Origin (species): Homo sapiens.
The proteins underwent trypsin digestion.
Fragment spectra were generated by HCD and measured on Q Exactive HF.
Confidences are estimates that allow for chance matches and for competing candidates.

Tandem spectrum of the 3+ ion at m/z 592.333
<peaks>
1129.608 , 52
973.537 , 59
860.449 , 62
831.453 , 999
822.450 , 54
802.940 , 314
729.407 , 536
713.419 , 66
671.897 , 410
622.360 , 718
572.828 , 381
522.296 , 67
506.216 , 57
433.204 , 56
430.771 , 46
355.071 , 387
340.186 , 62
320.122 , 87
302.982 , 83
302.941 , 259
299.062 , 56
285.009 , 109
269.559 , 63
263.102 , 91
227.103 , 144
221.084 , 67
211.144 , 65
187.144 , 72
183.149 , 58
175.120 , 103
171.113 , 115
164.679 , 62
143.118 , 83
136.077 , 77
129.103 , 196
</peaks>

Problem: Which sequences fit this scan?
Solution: IGFDVVTLSGTRGPLSR
P(correct): 0.99
Also possible: none close

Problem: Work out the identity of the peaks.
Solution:
175.120,y1
522.296,y10^2
572.828,y11^2
622.360,y12^2
671.897,y13^2
729.407,y14^2
802.940,y15^2
831.453,y16^2
171.113,b2
433.204,b4
822.450,y16-H2O^2
143.118,a2
183.149,int PL-CO
211.144,int PL
263.102,int FD
320.122,int GFD

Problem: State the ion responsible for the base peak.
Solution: The peak at m/z 831.453 comes from y16^2, that is, the last 16 residues (GFDVVTLSGTRGPLSR), charge 2+.

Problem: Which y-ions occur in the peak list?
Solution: y1, y10, y11, y12, y13, y14, y15 and y16.

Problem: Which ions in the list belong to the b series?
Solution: b2 and b4.

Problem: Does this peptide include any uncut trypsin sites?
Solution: n = 1; after R12.